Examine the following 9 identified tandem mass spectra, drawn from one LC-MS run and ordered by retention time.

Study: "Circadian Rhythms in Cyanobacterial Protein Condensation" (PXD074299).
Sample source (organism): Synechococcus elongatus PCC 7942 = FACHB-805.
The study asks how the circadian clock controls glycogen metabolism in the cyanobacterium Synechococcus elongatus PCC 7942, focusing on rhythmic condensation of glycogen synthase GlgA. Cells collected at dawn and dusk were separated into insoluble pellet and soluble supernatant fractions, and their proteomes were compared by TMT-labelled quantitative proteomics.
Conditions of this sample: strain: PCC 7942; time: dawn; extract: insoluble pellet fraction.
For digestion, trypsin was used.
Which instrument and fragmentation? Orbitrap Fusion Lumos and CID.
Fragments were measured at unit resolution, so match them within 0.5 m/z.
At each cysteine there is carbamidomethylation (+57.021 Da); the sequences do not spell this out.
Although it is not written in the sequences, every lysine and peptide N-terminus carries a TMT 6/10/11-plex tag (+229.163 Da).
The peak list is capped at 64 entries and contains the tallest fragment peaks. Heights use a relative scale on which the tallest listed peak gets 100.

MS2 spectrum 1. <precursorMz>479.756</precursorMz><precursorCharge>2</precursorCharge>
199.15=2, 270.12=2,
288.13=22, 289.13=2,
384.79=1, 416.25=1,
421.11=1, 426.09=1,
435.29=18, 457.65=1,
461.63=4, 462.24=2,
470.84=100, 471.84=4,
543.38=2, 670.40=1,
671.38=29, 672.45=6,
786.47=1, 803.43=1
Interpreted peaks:
  288.13 y3
  671.38 b4
  470.84 parent-H2O^2+
  672.45 b4 13C
Best hit: SPEQPTA
Reliability: 90%
Other contenders: none in contention
Share of listed intensity explained: 77%; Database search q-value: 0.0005; From protein: UPF0033 domain-containing protein (Synpcc7942_2075, Q31LG4)

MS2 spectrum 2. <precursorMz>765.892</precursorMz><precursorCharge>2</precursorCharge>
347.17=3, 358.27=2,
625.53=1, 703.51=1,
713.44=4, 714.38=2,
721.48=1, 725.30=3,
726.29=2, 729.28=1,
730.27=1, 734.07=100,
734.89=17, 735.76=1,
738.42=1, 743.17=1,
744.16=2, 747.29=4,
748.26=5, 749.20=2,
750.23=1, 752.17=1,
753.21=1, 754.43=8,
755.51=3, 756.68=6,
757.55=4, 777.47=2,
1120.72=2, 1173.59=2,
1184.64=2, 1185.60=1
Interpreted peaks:
  347.17 y3
  777.47 y7
  358.27 b1
  754.43 b5
  1184.64 b9
  755.51 b5 13C
  1185.60 b9 13C
Best hit: QGPLEPAM(+15.99)DTAR
Reliability: 90%
Other contenders: none in contention
Share of listed intensity explained: 11%; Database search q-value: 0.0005

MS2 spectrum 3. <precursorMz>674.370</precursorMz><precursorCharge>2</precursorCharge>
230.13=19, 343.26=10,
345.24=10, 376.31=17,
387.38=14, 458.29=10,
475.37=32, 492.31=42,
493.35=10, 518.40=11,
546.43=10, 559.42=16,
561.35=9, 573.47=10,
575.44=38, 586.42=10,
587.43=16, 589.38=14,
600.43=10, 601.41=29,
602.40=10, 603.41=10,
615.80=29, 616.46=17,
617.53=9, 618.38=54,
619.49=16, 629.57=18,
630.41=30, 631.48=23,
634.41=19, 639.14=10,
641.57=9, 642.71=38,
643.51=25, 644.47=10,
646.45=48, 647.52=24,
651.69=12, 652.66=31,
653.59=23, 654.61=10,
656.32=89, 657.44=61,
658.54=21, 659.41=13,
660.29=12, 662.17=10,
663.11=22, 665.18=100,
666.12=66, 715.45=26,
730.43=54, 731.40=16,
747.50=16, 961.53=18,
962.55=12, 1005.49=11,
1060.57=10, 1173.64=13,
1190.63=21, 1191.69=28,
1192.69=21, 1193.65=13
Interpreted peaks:
  387.38 y3
  589.38 y5
  561.35 b3
  961.53 b7
  1173.64 b9
  630.41 a4
  665.18 parent-H2O^2+
  962.55 b7 13C
Best hit: TETPTSDLVR
Reliability: 90%
Other contenders: none in contention
Share of listed intensity explained: 14%; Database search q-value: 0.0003

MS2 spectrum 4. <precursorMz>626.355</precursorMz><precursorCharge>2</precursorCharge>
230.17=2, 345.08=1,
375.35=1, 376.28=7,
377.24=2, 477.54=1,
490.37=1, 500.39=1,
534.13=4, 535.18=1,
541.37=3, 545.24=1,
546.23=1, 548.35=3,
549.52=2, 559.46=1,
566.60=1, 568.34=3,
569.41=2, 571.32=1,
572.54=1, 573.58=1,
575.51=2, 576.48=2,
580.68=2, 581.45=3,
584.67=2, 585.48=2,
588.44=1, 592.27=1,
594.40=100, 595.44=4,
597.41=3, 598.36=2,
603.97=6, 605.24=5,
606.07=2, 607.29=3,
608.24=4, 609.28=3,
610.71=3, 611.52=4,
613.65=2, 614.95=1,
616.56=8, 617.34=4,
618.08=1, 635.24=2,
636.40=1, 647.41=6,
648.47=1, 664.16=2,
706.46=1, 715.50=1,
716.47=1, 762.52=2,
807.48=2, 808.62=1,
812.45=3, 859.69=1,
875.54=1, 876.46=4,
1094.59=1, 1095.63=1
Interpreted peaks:
  376.28 y1
  548.35 y3
  647.41 y4
  605.24 b3
  876.46 b6
  606.07 b3 13C
  648.47 y4 13C
Best hit: M(+15.99)IDVGDK
Reliability: 90%
Other contenders: none in contention
Share of listed intensity explained: 11%; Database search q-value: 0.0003

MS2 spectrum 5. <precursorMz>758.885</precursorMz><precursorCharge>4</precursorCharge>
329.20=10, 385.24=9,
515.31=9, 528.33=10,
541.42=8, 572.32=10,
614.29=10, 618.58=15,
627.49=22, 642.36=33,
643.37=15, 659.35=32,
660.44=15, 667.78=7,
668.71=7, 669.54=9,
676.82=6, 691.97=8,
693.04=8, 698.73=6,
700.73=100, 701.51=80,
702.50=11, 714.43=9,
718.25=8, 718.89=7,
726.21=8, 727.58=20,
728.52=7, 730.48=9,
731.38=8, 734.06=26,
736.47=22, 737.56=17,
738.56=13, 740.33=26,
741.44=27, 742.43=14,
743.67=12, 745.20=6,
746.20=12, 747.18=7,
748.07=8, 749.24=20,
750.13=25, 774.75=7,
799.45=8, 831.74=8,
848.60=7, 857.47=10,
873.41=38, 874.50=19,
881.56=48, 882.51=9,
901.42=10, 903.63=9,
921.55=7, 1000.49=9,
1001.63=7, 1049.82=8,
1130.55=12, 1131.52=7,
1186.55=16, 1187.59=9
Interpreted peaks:
  572.32 y5
  857.47 y8
  528.33 y10^2+
  627.49 y12^2+
  676.82 y13^2+
  727.58 y14^2+
  848.60 y16^2+
  736.47 b4
  921.55 b6
  667.78 y13-H2O^2+
  881.56 b13-H2O^2+
Best hit: YTIEGQCQQELTVPTPTPSTPSNVR
Reliability: 90%
Other contenders: none in contention
Share of listed intensity explained: 17%; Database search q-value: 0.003; From protein: Xylose repressor (Synpcc7942_2111, Q31LC8)

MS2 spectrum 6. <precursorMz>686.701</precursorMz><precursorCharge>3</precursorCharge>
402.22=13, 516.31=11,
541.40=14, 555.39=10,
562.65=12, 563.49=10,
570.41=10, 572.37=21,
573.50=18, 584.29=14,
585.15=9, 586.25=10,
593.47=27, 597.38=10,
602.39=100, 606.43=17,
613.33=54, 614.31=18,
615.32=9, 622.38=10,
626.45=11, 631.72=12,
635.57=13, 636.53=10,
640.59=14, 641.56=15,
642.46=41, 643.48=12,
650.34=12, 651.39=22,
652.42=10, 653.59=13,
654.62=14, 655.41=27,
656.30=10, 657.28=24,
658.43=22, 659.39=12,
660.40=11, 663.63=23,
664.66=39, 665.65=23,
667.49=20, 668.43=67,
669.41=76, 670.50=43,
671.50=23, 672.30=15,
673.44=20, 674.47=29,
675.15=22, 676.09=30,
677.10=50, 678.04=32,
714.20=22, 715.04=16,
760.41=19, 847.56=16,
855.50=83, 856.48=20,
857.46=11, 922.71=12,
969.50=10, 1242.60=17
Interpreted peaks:
  402.22 y4
  516.31 y5
  613.33 y6
  760.41 y7
  847.56 y8
  602.39 y12^2+
  541.40 b3
  669.41 b4
  855.50 b6
  606.43 b10^2+
  651.39 b4-H2O
  614.31 y6 13C
  652.42 b4-H2O 13C
  670.50 b4 13C
  856.48 b6 13C
Best hit: VLVQGEPDGSSFPNGGIR
Reliability: 90%
Other contenders: none in contention
Share of listed intensity explained: 36%; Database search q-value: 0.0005

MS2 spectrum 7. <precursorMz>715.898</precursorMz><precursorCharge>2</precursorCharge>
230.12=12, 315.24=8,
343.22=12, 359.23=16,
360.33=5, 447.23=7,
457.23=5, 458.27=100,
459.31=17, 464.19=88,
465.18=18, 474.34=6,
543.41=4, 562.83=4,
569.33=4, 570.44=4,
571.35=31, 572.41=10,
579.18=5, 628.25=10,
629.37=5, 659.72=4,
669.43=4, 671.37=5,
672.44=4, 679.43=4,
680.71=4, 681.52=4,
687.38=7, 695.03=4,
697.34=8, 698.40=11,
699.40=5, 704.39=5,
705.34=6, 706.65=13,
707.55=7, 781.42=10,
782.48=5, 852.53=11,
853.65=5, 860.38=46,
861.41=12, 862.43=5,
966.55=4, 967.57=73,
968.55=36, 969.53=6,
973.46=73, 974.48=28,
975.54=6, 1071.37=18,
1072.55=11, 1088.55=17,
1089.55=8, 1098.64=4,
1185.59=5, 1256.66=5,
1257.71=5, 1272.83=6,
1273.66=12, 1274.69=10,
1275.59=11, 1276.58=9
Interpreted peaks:
  464.19 y4
  579.18 y5
  860.38 y8
  973.46 y9
  1088.55 y10
  343.22 b1
  458.27 b2
  571.35 b3
  781.42 b5
  852.53 b6
  967.57 b7
  1098.64 b8
  1185.59 b9
  1256.66 b10
  447.23 y4-NH3
  543.41 a3
  706.65 parent-H2O^2+
  459.31 b2 13C
  465.18 y4 13C
  572.41 b3 13C
  782.48 b5 13C
  853.65 b6 13C
  861.41 y8 13C
  968.55 b7 13C
  974.48 y9 13C
  1089.55 y10 13C
Best hit: IDLPLADMSAR
Reliability: 99%
Other contenders: none in contention
Share of listed intensity explained: 71%; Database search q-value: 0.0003; From protein: Phosphoglucomutase (Synpcc7942_1268, Q31NS1)

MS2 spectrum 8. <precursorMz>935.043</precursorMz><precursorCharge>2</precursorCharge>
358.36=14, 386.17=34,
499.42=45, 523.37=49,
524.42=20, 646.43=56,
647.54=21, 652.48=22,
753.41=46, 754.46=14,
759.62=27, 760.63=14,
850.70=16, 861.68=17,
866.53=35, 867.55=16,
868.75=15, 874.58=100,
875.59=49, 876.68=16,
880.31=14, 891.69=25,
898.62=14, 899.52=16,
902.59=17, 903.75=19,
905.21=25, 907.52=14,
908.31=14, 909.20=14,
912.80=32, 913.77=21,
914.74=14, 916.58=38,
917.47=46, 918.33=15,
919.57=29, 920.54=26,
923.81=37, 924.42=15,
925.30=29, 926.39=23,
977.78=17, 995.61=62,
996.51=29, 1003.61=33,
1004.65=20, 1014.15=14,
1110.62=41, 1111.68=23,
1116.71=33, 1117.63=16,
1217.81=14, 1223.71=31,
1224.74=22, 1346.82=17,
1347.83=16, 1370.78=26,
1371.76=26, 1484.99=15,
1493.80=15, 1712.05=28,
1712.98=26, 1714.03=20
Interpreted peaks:
  523.37 y2
  652.48 y3
  753.41 y4
  866.53 y5
  995.61 y6
  1110.62 y7
  1223.71 y8
  1370.78 y9
  386.17 b2
  499.42 b3
  646.43 b4
  759.62 b5
  874.58 b6
  1003.61 b7
  1116.71 b8
  1217.81 b9
  1346.82 b10
  1493.80 b11
  358.36 a2 or y1-H2O
  524.42 y2 13C
  647.54 b4 13C
  754.46 y4 13C
  760.63 b5 13C
  867.55 y5 13C
  875.59 b6 13C
  996.51 y6 13C
  1004.65 b7 13C
  1111.68 y7 13C
  1117.63 b8 13C
  1224.74 y8 13C
  1347.83 b10 13C
  1371.76 y9 13C
Best hit: GVLFLDELTEFK
Reliability: 99%
Other contenders: none in contention
Share of listed intensity explained: 59%; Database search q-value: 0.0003; From protein: Mg chelatase-related protein (Synpcc7942_1391, Q31NE8)

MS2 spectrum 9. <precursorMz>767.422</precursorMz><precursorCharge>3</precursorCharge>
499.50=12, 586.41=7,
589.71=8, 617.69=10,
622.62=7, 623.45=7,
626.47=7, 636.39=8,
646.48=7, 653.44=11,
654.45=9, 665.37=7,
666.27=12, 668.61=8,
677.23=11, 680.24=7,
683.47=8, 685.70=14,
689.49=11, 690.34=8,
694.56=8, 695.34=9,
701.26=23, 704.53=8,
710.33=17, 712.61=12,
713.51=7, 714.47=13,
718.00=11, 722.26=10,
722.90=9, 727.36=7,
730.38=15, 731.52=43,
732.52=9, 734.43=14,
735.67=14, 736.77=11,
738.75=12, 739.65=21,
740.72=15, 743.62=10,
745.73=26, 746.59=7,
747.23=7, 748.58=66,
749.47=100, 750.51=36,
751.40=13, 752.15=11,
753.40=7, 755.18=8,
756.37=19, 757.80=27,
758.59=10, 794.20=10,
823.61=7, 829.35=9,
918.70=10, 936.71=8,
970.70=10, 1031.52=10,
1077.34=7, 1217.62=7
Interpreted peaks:
  710.33 y6
  823.61 y7
  756.37 y13^2+
  918.70 b6
  1031.52 b7
  1217.62 b9
  666.27 b10^2+
  739.65 b11^2+
  626.47 y11-H2O^2+
  970.70 y8 or y17-H2O^2+
Best hit: LADFLELGELM(+15.99)IVDALHR
Reliability: 90%
Other contenders: none in contention
Share of listed intensity explained: 13%; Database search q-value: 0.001